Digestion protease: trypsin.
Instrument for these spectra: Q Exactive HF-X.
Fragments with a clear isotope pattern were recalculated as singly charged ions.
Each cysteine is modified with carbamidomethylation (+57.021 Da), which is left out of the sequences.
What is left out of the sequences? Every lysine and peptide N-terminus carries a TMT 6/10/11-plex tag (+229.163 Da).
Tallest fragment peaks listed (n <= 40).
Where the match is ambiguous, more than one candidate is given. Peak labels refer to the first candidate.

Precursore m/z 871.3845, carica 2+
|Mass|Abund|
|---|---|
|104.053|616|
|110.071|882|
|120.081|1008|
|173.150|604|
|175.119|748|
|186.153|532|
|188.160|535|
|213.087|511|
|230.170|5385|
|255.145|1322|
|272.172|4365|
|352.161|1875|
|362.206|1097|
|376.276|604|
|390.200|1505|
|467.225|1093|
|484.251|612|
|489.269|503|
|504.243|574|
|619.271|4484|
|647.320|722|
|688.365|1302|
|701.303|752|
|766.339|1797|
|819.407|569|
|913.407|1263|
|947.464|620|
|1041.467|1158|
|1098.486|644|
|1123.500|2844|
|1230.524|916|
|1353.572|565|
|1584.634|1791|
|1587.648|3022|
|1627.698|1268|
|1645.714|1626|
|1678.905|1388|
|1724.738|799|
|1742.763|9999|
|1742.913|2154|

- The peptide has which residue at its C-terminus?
  Proline (P).

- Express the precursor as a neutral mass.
  With 1.00728 as the proton mass, (m/z − 1.00728) × 2 = 1740.754 Da.

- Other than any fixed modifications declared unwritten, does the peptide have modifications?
  Nope.

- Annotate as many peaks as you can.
  272.172: y2; 484.251: y4; 701.303: y6; 1123.500: y9; 390.200: b1; 504.243: b2; 619.271: b3; 766.339: b4; 913.407: b5; 1041.467: b6; 1098.486: b7; 255.145: y2-NH3; 467.225: y4-NH3; 362.206: a1; 120.081: immonium F; 230.170: whole tag

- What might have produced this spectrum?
  CNDFFQGCPDRP 0.99